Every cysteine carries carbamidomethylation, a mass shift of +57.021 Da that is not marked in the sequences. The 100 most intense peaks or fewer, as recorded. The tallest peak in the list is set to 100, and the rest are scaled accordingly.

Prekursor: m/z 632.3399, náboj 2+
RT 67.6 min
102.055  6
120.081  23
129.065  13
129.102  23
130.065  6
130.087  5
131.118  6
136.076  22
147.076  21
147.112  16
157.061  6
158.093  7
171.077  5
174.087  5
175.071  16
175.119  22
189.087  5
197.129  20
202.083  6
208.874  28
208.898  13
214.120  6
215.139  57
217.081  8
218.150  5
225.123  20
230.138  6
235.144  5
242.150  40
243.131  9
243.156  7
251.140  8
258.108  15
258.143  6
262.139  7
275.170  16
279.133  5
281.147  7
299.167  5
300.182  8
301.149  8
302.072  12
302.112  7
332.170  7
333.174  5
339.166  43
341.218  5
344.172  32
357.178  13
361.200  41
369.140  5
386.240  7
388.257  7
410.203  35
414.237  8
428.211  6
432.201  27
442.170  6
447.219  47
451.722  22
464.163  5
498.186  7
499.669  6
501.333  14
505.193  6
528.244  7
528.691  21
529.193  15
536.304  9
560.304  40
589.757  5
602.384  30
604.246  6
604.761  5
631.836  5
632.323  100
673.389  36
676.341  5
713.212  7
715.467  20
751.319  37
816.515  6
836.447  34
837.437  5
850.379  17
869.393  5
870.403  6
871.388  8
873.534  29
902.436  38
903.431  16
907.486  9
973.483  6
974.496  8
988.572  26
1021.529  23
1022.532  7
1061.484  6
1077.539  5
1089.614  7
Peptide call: SSTDGTLTLLQK
Probability correct: 0.99
Other contenders: nothing close
Mods: none
Explained intensity: 18%
Bond coverage: 10 of 11
Protein: 6-phosphogluconolactonase (BSQ49_03305, A0A3Q8CCM1)
Taxon: Liquorilactobacillus hordei
Precursor neutral mass: 1262.665 Da
Matched peaks:
- 602.384: y(5)
- 873.534: y(8)
- 988.572: y(9)
- 129.102: y(1)-H2O
- 147.076: a(2)
- 715.467: y(6)
- 147.112: y(1)
- 175.071: b(2)
- 275.170: y(2)
- 258.108: b(3)-H2O
- 501.333: y(4)
- 536.304: y(10)-H2O 2+
- 1089.614: y(10)
- 388.257: y(3)
- 157.061: b(2)-H2O
- 258.143: y(2)-NH3
- 816.515: y(7)
- 130.087: y(1)-NH3

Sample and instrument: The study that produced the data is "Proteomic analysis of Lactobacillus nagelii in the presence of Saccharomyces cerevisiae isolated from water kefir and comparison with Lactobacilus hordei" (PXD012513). Conditions of this sample: organism: Liquorilactobacillus hordei; strain: TMW 1.1822; material: whole culture cells; treatment: none (single culture); time: 10 hour; medium: water kefir medium. enzyme=trypsin. Spectra were acquired by HCD fragmentation; the instrument was Q Exactive HF.